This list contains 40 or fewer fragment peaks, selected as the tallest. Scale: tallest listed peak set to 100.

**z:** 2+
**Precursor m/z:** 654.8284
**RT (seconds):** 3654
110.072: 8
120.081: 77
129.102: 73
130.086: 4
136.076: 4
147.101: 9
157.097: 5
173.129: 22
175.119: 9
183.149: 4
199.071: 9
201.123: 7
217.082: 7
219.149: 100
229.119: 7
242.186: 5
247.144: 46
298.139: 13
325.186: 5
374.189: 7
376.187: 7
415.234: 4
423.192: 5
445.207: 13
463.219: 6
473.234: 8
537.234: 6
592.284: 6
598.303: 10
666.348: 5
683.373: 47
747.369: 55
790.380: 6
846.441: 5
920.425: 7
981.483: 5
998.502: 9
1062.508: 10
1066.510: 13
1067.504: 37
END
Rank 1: FVESVPLNM[Oxidation]EK (0.99)
Modifications: oxidation on M9
Formula: C58H93N13O19S
Theoretical neutral mass: 1307.6431 Da
Error: -0.7 ppm
Intensity explained: 74%
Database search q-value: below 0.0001
Measured neutral mass: 1307.642 Da
Stretches of unproven order: F1-V2, P6-L7, M9-K11
Fragment annotation: 120.081 = imm F | 129.102 = y1-H2O | 130.086 = y1-NH3 | 199.071 = internal ES-H2O | 201.123 = internal VE-CO | 217.082 = internal ES | 219.149 = a2 | 229.119 = internal VE | 247.144 = b2 | 325.186 = internal PLN | 374.189 = y6++ | 376.187 = b3 | 423.192 = y3 | 445.207 = b4-H2O | 463.219 = b4 | 473.234 = y4-CH4SO | 537.234 = y4 | 683.373 = y6-CH4SO | 747.369 = y6 | 846.441 = y7 | 1062.508 = y9

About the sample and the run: Sampled organism(s): Chlamydomonas reinhardtii. Digestion: trypsin. Spectra from Q Exactive HF, fragmentation method HCD.